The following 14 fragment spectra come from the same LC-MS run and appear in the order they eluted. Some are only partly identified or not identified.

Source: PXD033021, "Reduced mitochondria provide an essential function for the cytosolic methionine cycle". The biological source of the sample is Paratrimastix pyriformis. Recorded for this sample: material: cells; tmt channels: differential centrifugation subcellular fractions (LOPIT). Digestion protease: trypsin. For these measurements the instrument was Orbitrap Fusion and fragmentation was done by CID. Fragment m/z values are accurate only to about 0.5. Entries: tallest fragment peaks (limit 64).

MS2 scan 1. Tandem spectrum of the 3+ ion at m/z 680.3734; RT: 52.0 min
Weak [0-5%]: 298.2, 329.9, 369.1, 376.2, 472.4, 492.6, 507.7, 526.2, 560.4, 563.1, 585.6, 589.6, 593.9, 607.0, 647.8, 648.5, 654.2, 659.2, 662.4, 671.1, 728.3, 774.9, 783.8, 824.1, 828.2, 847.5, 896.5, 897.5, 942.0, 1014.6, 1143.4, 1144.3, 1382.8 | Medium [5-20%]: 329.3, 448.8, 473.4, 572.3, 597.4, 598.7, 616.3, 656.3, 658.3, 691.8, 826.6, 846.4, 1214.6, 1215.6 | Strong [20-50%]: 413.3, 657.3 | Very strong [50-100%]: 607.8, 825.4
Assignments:
y2 +PK(tmt)	473.4
y4 +PS	657.3
y4++	329.3
y6 +PA	825.4
y6++	413.3
y7 +A	896.5
y7++	448.8
y10++ +PAE	597.4
b3 +K(tmt)EE	616.3
b5 +ET	846.4
b8 +PAE	1143.4
b8++	572.3
b9 +A	1214.6
b9++	607.8
b10++ +P	656.3
b11 +A	1382.8
b11++	691.8
b13++ +PS	783.8
b9-H2O++	598.7
y4 isotope	658.3
y6 isotope	826.6
b5 isotope	847.5
y7 isotope	897.5
b8 isotope	1144.3
b9 isotope	1215.6
Candidate: K(tmt)EEETPAEAPAPSPK(tmt) 0.95
Explained intensity: 89%
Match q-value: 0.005
Protein's organism: Paratrimastix pyriformis
Precursor neutral mass: 2038.098 Da

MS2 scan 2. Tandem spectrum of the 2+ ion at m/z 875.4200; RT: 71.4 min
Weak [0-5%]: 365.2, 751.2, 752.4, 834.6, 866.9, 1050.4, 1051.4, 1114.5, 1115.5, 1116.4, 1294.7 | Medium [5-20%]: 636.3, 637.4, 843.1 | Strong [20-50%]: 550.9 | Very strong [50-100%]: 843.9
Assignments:
y6	636.3
b8	1114.5
a1	365.2
Candidate: (tmt)-YM(ox)ASTAEN(deam)GALYGR 0.55
Precursor neutral mass: 1748.825 Da

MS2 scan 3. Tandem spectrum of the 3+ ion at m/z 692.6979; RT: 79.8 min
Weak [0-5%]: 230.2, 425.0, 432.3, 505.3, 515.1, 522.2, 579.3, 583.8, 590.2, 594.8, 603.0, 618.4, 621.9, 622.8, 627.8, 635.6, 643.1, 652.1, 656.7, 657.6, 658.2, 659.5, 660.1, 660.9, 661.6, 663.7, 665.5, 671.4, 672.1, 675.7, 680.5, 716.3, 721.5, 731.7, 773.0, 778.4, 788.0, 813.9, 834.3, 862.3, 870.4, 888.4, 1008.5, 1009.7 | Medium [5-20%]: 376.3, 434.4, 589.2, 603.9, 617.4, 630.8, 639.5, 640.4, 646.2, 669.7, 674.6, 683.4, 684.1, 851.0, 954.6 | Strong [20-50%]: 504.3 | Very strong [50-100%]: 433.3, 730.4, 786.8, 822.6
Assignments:
y1 +K(tmt)	376.3
y2 +G	433.3
y3 +A	504.3
y4 +I	617.4
y9++	594.8
b4	646.2
b6 +NQ	888.4
b11++	730.4
b12++ +I	786.8
b13++ +A	822.6
b14++ +G	851.0
y2 isotope	434.4
y3 isotope	505.3
y4 isotope	618.4
Candidate: (tmt)-GVEMNQDQQ(deam)QAIAGK(tmt) 0.50 / (tmt)-GVEMNQDQ(deam)QQAIAGK(tmt) 0.40 / (tmt)-GVEMNQDQQQ(deam)AIAGK(tmt) 0.05
Same sequence; the site is what is uncertain.
Protein's organism: Paratrimastix pyriformis
Precursor neutral mass: 2075.072 Da

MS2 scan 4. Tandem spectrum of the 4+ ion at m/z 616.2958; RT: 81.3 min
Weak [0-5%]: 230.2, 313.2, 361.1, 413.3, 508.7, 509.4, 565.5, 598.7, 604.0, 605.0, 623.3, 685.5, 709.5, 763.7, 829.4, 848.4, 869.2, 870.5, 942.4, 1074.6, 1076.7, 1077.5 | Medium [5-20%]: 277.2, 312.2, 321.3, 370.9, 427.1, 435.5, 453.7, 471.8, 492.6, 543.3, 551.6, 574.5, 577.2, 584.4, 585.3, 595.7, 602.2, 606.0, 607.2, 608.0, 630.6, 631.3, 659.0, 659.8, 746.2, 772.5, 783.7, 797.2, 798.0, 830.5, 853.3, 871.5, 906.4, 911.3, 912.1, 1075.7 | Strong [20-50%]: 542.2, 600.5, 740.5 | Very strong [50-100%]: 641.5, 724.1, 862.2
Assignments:
y2 +HR	312.2
y4 +DD	542.2
y5 +V	641.5
y6 +V	740.5
y6++	370.9
y10++	602.2
b5	870.5
b7++ +NY	574.5
b8++ +I	631.3
b10++ +GE	724.1
b12++ +FE	862.2
b13++ +V	911.3
y5-H2O	623.3
y13++ or b11++	797.2
y4 isotope	543.3
Candidate: (tmt)-VM(ox)Q(deam)QHNYIGEFEVVDDHR 0.40 / (tmt)-VM(ox)QQ(deam)HNYIGEFEVVDDHR 0.35 / (tmt)-VM(ox)QQHN(deam)YIGEFEVVDDHR 0.20
Same sequence; the site is what is uncertain.
Protein's organism: Paratrimastix pyriformis
Precursor neutral mass: 2461.154 Da

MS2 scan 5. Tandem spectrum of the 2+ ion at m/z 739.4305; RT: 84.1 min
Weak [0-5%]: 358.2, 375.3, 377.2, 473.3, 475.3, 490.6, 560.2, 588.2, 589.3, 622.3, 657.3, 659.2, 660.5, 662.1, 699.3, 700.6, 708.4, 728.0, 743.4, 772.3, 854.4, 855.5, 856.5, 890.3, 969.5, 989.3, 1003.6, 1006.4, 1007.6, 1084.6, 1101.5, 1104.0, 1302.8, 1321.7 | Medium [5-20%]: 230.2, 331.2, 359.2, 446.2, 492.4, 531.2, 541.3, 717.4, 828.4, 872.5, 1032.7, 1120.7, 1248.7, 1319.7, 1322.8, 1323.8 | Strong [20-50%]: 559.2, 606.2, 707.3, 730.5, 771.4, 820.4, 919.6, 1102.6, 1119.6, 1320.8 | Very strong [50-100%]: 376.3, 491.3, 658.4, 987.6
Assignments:
y1 +K(tmt)	376.3
y2 +D	491.3
y3 +N(deam)	606.2
y4 +T	707.3
y5 +I	820.4
y6 +V	919.6
y7 +I	1032.7
y8 +S	1119.6
b1 +(tmt)-E	359.2
b2 +S	446.2
b3 +I	559.2
b4 +V	658.4
b5 +I	771.4
b6 +T	872.5
b7 +N(deam)	987.6
b8 +D	1102.6
y1-H2O	358.2
y2-H2O	473.3
y3-H2O	588.2
y3-NH3	589.3
y8-H2O	1101.5
b3-H2O	541.3
b7-H2O	969.5
b8-H2O	1084.6
a1	331.2
a3	531.2
a5	743.4
p-H2O++	730.5
y1 isotope	377.2
y2 isotope	492.4
b3 isotope	560.2
b4 isotope	659.2
y4 isotope	708.4
b5 isotope	772.3
y8 isotope	1120.7
Candidate: (tmt)-ESIVITN(deam)DK(tmt) 0.99
Explained intensity: 84%
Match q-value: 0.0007
Protein's organism: Paratrimastix pyriformis
Precursor neutral mass: 1476.846 Da

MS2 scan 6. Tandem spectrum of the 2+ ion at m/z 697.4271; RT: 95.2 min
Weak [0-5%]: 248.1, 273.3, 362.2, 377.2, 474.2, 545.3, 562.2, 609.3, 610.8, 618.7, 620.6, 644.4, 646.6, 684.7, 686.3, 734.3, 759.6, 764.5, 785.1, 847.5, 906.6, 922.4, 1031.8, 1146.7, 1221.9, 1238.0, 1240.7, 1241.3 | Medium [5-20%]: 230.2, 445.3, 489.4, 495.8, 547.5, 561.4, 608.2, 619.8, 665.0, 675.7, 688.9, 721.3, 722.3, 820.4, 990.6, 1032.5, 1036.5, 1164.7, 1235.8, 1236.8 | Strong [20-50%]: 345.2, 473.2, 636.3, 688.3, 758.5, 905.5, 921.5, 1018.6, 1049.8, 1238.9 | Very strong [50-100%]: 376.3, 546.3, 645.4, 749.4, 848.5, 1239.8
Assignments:
y1 +K(tmt)	376.3
y2 +I	489.4
y3 +G	546.3
y4 +V	645.4
y5 +L	758.5
y6 +Y	921.5
y7 +Q	1049.8
b1 +(tmt)-N(deam)	345.2
b2 +Q	473.2
b3 +Y	636.3
b4 +L	749.4
b5 +V	848.5
b6 +G	905.5
b7 +I	1018.6
y7-NH3	1032.5
a2	445.3
a3	608.2
a7	990.6
p-H2O++	688.3
y1 isotope	377.2
b2 isotope	474.2
y5 isotope	759.6
b6 isotope	906.6
y6 isotope	922.4
Candidate: (tmt)-N(deam)QYLVGIK(tmt) 0.99
Explained intensity: 71%
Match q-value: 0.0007
Protein's organism: Paratrimastix pyriformis
Precursor neutral mass: 1392.840 Da

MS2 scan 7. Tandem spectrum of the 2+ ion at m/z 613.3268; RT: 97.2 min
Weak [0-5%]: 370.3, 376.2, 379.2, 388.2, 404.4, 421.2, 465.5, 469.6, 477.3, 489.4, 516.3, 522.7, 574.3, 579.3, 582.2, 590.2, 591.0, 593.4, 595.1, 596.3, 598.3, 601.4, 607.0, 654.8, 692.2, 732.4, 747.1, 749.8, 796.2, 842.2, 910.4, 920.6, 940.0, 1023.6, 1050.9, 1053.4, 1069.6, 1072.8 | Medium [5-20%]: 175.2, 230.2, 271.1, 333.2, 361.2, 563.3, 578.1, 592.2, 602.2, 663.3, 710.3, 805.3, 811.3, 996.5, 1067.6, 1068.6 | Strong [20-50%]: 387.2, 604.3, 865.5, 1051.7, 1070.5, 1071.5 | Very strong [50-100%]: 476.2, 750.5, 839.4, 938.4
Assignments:
y1 +R	175.2
y3 +VI	387.2
y4 +Q(deam)	516.3
y5 +F	663.3
y6 +S	750.5
y7 +D	865.5
b1 +(tmt)-M	361.2
b2 +D	476.2
b3 +S	563.3
b4 +F	710.3
b5 +Q(deam)	839.4
b6 +V	938.4
b7 +I	1051.7
y2-NH3	271.1
y3-NH3	370.3
y6-H2O	732.4
a1	333.2
a7	1023.6
p-H2O++	604.3
y3 isotope	388.2
b2 isotope	477.3
Candidate: (tmt)-MDSFQ(deam)VIR 0.99
Explained intensity: 68%
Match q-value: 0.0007
Protein's organism: Paratrimastix pyriformis
Precursor neutral mass: 1224.639 Da

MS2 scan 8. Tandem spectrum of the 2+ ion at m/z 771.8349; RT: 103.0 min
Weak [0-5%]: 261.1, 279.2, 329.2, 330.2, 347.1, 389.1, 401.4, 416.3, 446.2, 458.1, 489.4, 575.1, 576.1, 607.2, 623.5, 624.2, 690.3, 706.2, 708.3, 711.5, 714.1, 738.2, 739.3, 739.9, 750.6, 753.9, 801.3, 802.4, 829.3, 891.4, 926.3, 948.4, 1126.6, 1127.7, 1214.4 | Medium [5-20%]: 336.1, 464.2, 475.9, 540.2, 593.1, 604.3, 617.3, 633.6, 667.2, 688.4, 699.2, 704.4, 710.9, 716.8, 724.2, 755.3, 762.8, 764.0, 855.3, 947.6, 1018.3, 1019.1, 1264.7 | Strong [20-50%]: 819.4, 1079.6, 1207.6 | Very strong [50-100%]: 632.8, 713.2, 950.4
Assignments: nothing assigned
Candidate: unassigned
Precursor neutral mass: 1541.655 Da

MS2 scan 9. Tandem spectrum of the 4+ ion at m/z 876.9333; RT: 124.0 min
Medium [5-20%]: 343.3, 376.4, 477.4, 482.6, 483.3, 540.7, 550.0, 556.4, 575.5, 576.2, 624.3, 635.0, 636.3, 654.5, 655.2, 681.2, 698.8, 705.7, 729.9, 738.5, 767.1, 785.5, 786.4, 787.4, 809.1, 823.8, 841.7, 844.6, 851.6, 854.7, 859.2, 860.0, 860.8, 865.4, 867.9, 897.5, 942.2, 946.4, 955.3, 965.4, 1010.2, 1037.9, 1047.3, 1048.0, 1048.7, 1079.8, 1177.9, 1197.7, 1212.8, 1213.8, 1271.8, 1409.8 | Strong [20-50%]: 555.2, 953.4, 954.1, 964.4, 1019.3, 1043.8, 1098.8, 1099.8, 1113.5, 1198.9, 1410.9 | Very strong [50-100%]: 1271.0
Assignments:
y1 +K(tmt)	376.4
y2 +T	477.4
y3 +F	624.3
y5 +GG	738.5
y7 +PE	964.4
y8 +D	1079.8
y11 +MEA	1410.9
b3 +(tmt)-SEE	575.5
b14++	897.5
b15++ +L	954.1
b16++ +M	1019.3
b17++ +G	1048.0
b18++ +M	1113.5
b20++ +EA	1213.8
b21++ +D	1271.0
y7 isotope	965.4
Candidate: (tmt)-SEEELDPVTLHN(deam)QALMGMEADPEGGFTK(tmt) 0.60 / (tmt)-SEEELDPVTLHNQALMGMEADPEGGFTK(tmt) picked at isotope +1 0.20 / (tmt)-SEEELDPVTLHNQ(deam)ALMGMEADPEGGFTK(tmt) 0.15
A deamidated peptide is hard to tell from a heavier isotope of the unmodified one.
Protein's organism: Paratrimastix pyriformis
Precursor neutral mass: 3503.704 Da

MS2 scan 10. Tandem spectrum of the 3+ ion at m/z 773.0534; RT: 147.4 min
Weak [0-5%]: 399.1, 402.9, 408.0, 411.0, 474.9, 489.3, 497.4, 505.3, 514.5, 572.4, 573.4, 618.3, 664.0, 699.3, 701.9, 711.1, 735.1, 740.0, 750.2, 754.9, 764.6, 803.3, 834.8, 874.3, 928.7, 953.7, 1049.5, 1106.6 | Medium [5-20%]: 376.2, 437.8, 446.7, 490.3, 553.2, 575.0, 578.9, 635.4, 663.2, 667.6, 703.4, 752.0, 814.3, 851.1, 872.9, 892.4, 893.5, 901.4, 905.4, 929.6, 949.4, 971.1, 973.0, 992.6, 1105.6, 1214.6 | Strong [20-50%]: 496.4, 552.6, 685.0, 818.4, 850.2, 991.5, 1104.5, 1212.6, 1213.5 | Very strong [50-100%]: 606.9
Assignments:
y6	814.3
y10	1212.6
y10++	606.9
y11++ +I	663.2
b2 +(tmt)-FL	490.3
b6	892.4
b7 +V	991.5
b7++	496.4
b8 +I	1104.5
b12++	752.0
y4-NH3	553.2
y5-H2O	699.3
b6 isotope	893.5
b7 isotope	992.6
b8 isotope	1105.6
y10 isotope	1213.5
Candidate: (tmt)-FLDESAVIPDDAPM(ox)FTFR picked at isotope +1 0.80
Precursor neutral mass: 2316.138 Da (M+1 peak)

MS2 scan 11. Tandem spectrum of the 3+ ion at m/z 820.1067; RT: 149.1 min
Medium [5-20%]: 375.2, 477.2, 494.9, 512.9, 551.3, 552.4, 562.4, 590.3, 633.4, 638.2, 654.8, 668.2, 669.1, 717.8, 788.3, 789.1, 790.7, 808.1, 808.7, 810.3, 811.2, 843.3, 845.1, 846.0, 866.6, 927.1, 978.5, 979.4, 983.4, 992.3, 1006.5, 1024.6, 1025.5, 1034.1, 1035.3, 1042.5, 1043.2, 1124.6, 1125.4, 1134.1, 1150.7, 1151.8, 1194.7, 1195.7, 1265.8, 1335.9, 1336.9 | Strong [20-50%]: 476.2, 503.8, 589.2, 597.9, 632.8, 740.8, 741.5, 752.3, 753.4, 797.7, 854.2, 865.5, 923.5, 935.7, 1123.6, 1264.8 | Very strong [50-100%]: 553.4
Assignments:
y3 +SLR	375.2
y4 +T	476.2
y5 +L	589.2
y6 +Y	752.3
y7 +L	865.5
y8 +L	978.5
y10 +N(deam)G	1150.7
y11 +N	1264.8
y11++	632.8
y12 +A	1335.9
y12++	668.2
y13++ +V	717.8
b3 +(tmt)-SYA	551.3
b4 +S	638.2
b6 +DG	810.3
b7 +L	923.5
b8 +T	1024.6
b9 +V	1123.6
b10 +A	1194.7
b10++	597.9
b11++ +N	654.8
b13++ +N(deam)G	740.8
b14++ +L	797.7
b15++ +L	854.2
b16++ +Y	935.7
b17++ +L	992.3
b18++ +T	1042.5
b8-H2O	1006.5
b14-H2O++	788.3
y4 isotope	477.2
y5 isotope	590.3
y7 isotope	866.6
y8 isotope	979.4
b9 isotope	1124.6
y10 isotope	1151.8
b10 isotope	1195.7
y11 isotope	1265.8
y12 isotope	1336.9
Candidate: (tmt)-SYASDGLTVANN(deam)GLLYLTSLR 0.95
Explained intensity: 63%
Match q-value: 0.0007
Precursor neutral mass: 2457.298 Da

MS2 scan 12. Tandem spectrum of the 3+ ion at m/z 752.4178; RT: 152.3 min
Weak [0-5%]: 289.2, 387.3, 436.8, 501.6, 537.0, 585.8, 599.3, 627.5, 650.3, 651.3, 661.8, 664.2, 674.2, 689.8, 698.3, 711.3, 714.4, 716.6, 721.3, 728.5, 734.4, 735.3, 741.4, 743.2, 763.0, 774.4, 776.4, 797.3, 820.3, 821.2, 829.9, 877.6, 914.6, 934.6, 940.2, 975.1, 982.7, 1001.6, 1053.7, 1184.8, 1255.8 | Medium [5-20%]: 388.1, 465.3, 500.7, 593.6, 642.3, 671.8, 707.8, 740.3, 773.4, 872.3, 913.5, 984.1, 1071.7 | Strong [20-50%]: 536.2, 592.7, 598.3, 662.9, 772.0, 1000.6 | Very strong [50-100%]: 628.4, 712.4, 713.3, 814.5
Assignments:
y2 +NR	289.2
y3 +V	388.1
y5 +PI	598.3
y7 +TD	814.5
y8 +V	913.5
b6	773.4
b7 +V	872.3
b13++	671.8
b15++ +VT	772.0
b19++	984.1
b13-H2O++	662.9
b14-H2O++	712.4
y9++ or b9++	500.7
y10++ or b10++	536.2
y11++ or b11++	592.7
y12++ or b12++	628.4
y9 or b9	1000.6
y10 or b10	1071.7
y5 isotope	599.3
b6 isotope	774.4
y8 isotope	914.6
Candidate: (tmt)-GC(cam)VGAVVGAALASVTDPIVNR 0.99
Explained intensity: 73%
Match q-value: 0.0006
Protein's organism: Paratrimastix pyriformis
Precursor neutral mass: 2254.232 Da
Termini: one end was not made by the enzyme

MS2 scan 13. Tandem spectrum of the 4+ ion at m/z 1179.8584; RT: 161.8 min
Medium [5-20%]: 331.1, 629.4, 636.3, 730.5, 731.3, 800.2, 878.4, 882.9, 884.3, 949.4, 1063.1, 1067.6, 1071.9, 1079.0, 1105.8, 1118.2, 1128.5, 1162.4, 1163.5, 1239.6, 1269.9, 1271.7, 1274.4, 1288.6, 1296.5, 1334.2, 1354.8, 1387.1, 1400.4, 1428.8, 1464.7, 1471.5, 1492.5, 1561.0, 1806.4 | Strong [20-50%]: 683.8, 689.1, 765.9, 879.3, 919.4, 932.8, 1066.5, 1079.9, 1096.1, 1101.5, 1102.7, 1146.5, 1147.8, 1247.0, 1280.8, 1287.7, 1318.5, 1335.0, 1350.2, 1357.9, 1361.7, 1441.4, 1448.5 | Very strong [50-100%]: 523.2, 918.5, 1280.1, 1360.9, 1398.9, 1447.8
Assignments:
y2 +FK(tmt)	523.2
y3 +L	636.3
y5 +LE	878.4
y7 +QV	1105.8
b4	629.4
b12++	731.3
b15++ +AC(cam)A	882.9
b34+++	1247.0
b35+++ +V	1280.1
Candidate: (tmt)-RAGDLLHEAATPAC(cam)AAPQEISAIGTLGDDSFDEQVLELFK(tmt) picked at isotope +2 0.65 / (tmt)-RAGDLLHEAATPAC(cam)AAPQ(deam)EISAIGTLGDDSFDEQVLELFK(tmt) picked at isotope +1 0.05 / (tmt)-LGGQETIPGEPLPADQAEAAC(cam)WREAAQLSGRPAVWQAMLRR 0.05
Precursor neutral mass: 4715.404 Da (M+2 peak)

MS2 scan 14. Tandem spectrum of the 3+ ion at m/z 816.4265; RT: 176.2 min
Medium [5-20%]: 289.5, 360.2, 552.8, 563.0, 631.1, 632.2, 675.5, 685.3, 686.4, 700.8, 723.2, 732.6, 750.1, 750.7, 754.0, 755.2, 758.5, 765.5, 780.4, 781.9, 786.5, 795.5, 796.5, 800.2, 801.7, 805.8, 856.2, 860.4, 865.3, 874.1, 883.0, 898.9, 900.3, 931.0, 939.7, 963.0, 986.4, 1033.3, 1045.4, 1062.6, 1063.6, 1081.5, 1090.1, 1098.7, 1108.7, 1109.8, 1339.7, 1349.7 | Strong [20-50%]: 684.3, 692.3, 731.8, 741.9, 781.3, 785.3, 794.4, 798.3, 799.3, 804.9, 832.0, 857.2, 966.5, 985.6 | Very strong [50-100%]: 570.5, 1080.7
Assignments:
y3 +ANR	360.2
y5 +PI	570.5
y6 +N	684.3
y7 +T	785.3
y9 +EA	985.6
y10 +L	1098.7
y12 +QL	1339.7
b8	798.3
b10 +YF	1108.7
b12 +QL	1349.7
b12++	675.5
b13++ +L	731.8
b14++ +E	796.5
b15++ +A	832.0
b8-H2O	780.4
y7 isotope	786.5
Candidate: GLVDDANIYFQLLEATNPIANR 0.99
Explained intensity: 36%
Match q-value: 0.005
Protein's organism: Paratrimastix pyriformis
Precursor neutral mass: 2446.258 Da